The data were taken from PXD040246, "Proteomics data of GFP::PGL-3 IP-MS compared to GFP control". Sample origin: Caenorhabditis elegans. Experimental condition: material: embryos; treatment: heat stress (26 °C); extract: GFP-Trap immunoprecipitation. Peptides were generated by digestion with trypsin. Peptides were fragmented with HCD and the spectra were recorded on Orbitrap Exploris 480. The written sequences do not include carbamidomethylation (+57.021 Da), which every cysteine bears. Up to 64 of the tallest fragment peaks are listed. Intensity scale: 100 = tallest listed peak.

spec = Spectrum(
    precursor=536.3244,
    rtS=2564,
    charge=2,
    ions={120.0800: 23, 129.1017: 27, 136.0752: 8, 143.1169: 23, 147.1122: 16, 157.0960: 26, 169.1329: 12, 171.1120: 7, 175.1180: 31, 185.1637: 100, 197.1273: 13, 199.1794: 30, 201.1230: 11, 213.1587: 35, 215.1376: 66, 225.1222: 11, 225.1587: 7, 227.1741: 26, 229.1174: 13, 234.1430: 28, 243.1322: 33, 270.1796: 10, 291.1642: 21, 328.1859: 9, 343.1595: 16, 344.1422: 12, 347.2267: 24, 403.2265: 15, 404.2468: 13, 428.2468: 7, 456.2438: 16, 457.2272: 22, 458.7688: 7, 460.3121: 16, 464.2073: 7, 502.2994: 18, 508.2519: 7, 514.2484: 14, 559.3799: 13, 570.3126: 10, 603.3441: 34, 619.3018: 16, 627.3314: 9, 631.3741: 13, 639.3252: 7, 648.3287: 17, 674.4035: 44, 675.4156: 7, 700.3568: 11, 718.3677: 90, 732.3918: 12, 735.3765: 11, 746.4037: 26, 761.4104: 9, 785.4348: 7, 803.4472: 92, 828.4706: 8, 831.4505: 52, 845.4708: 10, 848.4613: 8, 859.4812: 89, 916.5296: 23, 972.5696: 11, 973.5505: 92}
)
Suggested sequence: VILDNIISGK
Conf.: 0.99
Mods: none
Formula: C48H86N12O15
Monoisotopic mass: 1070.6336 Da
Error: +0.6 ppm
Intensity explained: 26%
From protein: Calpain clp-1 (clp-1, P34308)
Protein positions: 256-265
Stretches of unproven order: N5-I6, S8-G9
Ions assigned:
y1-H2O 129.1017
y1 147.1122
a2 185.1637
b2 213.1587
y3 291.1642
internal-LDN 343.1595
y4 404.2468
internal-NIIS 428.2468
internal-ILDN 456.2438
y6 631.3741
y7 746.4037
y8 859.4812
y9 972.5696